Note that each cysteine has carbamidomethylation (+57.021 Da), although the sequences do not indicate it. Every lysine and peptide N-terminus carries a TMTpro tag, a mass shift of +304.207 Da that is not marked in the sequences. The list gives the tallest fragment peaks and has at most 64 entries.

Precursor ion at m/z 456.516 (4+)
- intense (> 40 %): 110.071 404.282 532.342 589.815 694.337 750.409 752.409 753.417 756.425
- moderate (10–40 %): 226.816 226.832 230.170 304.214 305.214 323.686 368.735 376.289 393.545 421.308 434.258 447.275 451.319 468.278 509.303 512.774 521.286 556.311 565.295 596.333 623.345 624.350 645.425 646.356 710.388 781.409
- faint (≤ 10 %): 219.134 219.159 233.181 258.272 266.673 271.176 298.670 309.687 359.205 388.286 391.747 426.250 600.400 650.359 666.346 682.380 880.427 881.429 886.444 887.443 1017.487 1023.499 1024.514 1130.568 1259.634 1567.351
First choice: VQLHW[Trp->Kynurenin]DEKR - 90%
Theoretical neutral mass: 1822.0347 Da | Order not fixed by the main ion series: K8-R9
Ions assigned:
110.071  imm. H
304.214  y2^2+
305.214  intact tag
368.735  y3^2+
376.289  a1
391.747  b4^2+
393.545  y6^3+
404.282  b1
426.250  y4^2+
512.774  y5-NH3^2+
521.286  y5^2+
532.342  b2
589.815  y6^2+
645.425  b3
646.356  y7^2+
710.388  y8^2+

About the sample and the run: The proteins had been digested by trypsin. MS instrument: Orbitrap Fusion Lumos.